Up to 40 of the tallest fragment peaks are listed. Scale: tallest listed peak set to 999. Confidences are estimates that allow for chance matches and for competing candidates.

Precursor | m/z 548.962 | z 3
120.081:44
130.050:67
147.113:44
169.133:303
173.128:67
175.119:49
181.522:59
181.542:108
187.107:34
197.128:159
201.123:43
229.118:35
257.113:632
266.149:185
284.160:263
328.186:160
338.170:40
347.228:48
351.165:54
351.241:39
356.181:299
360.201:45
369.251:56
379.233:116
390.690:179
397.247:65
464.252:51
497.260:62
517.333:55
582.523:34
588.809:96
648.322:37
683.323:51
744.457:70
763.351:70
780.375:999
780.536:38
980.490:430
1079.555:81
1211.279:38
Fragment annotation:
y1: 175.119
y3: 360.201
y4: 497.260
y6: 683.323
y7: 780.375
y7^2: 390.690
y9: 980.490
y10: 1079.555
y11^2: 588.809
b2: 257.113
b3: 356.181
y7-NH3: 763.351
b3-H2O: 338.170
a2: 229.118
a3: 328.186
internal-PV-CO: 169.133
internal-SL-CO: 173.128
internal-VS: 187.107
internal-PV: 197.128
internal-SL: 201.123
internal-PVS-H2O: 266.149
internal-PVS: 284.160
internal-LPVS: 397.247
Likeliest peptide: [Formyl]-VEVLPVSLPGEHGQR
Estimated probability: 0.85
Other contenders: none found
Modified residues: formylation on the N-terminus; Molecular formula: C72H117N21O23; Calculated mass: 1643.8631 Da; Share of listed intensity explained: 82%; Bond coverage: 10 of 14; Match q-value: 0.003; Protein: Fibronectin (Fn1, P11276); Protein positions: 938-952; Order taken from the database: V1-E2, S7-L8, G10-E11, G13-Q14

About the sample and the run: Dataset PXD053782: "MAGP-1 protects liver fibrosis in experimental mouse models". Sample: Mus musculus. Sample conditions: material: liver extracellular matrix scaffold; genotype: wild type (Mfap2+/+ littermate); treatment: carbon tetrachloride (CCl4) injection; time: 8 weeks of CCl4; extract: decellularized insoluble matrix, in-solution digest. Proteins were proteolysed with trypsin. The instrument was LTQ Orbitrap Elite, and the fragmentation method was HCD.